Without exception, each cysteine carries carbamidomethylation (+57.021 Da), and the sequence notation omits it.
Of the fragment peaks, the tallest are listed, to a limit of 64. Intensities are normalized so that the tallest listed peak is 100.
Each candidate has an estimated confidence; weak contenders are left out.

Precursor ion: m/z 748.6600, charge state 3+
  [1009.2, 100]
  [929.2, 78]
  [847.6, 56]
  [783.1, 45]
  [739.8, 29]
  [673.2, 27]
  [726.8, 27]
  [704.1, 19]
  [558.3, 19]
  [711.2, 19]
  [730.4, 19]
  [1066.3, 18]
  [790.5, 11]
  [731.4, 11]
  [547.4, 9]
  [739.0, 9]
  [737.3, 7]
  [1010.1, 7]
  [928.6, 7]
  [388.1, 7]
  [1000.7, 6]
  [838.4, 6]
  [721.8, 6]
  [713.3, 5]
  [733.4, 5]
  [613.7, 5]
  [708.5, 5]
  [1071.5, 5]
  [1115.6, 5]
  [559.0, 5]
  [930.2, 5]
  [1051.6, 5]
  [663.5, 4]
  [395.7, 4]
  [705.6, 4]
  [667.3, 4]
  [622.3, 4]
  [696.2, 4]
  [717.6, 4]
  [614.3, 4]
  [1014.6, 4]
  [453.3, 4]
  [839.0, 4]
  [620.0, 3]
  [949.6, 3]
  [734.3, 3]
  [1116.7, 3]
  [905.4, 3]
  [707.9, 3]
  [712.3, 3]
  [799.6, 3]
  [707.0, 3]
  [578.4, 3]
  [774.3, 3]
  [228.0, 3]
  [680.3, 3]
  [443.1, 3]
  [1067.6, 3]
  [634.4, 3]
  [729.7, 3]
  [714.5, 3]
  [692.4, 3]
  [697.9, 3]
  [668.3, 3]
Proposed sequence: INCYEASYQPLDPDKCDR [secure, 99%]
Mods: only the fixed ones | Formula: C94H142N26O34S2 | Error: -1.8 ppm | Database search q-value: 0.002 | Protein match: 6-phosphofructo-2-kinase/fructose-2, 6-biphosphatase 3 splice variant 2 (Pfkfb3, A7UAK5) | Organism: Mus musculus | Observed mass: 2242.958 Da | Residues the ladder does not order: A6-S7, P10-L11, P13-D14, K15-R18
Ion assignments: 1009.2 -> y16^2 | 929.2 -> y15^2 | 847.6 -> y14^2 | 783.1 -> y13^2 | 673.2 -> y16^3 | 704.1 -> y11^2 | 558.3 -> y9^2 | 711.2 -> y17^3 | 1066.3 -> y17^2 | 790.5 -> y6 | 388.1 -> b3 | 838.4 -> b7 | 1115.6 -> y9 | 622.3 -> y10^2 | 1116.7 -> y9 isotope | 905.4 -> y7 | 578.4 -> y4 | 680.3 -> b5

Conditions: Material from Mus musculus was analysed. Conditions of this sample: strain: Neuro2A; material: cells; extract: anti-FLAG immunoprecipitate, SDS-PAGE. Protein cleavage by trypsin. The data come from LTQ Orbitrap. Fragment masses are of low resolution, good to about 0.5 m/z.